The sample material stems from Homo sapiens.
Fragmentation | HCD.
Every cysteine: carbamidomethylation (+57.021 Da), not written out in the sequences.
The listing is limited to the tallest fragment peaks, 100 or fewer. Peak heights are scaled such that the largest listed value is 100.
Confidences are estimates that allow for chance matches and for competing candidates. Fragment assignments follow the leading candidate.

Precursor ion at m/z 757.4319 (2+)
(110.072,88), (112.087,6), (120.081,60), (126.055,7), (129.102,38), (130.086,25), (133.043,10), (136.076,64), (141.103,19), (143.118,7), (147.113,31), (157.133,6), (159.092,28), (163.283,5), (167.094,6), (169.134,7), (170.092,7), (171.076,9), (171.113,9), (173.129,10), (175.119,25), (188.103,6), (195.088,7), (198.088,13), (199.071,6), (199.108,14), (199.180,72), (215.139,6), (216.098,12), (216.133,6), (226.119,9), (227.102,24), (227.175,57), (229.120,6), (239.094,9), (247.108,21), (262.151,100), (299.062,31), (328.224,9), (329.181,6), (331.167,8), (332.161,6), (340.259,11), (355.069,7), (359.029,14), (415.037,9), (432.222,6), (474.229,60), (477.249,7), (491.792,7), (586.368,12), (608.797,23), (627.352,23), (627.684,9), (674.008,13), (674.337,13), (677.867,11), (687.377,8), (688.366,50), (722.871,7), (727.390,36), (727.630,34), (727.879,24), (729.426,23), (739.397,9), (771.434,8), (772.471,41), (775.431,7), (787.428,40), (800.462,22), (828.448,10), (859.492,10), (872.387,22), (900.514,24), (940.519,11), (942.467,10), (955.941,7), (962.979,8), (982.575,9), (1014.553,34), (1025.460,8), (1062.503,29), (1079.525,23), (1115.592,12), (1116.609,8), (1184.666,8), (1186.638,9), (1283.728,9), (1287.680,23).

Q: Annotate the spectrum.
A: 112.087 (immonium R-NH3), 175.119 (y1), 199.180 (a2), 227.175 (b2), 262.151 (y2), 328.224 (b3), 329.181 (TNL internal), 474.229 (y4), 688.366 (y6), 787.428 (y7), 900.514 (y8), 1014.553 (y9), 1115.592 (y10), 1186.638 (y11), 1287.680 (y12)

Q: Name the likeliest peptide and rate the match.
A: LLTATNLVTLPN[+0.9840]SR
Estimated probability: 0.99